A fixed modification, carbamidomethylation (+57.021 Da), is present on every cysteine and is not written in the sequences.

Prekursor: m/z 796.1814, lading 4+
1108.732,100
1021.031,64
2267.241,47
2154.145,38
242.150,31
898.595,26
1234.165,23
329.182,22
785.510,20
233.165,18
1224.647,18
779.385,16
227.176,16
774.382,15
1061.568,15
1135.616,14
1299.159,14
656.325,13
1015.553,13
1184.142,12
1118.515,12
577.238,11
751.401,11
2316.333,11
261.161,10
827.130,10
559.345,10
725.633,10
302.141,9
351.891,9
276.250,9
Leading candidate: GALSGSLETVILGLMKSTAQYDASEIKASIK (confidence 90%)
Mods: none
Molecular formula: C139H237N35O47S
Monoisotopic mass: 3180.6952 Da
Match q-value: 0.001
Protein: Annexin (anxa2a, Q804G9)
Location: 87-117
Neutral mass: 3180.696 Da
Residues whose order the peaks leave open: G1-L3, G5-E8, T9-V10, G13-Q20, D22-K31
Ions assigned: 1061.568 = y10, 1224.647 = y11, 1021.031 = y19^2+, 2154.145 = y20, 2267.241 = y21, 1234.165 = y23^2+, 242.150 = b3, 329.182 = b4

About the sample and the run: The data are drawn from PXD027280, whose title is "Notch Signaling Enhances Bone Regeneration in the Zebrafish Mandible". The sample derives from Danio rerio. The study asks how Notch signaling affects bone regeneration after mandibular injury in zebrafish, using pharmacological Notch inhibition and conditional transgenic Notch stimulation. Proteomics of the regenerating mandible tissue was used to examine how Notch shapes the metabolic landscape of the callus. The peptides result from digestion with trypsin. The mass spectrometer used for acquisition was Q Exactive HF. Note that fragments of known charge are reported as if singly charged.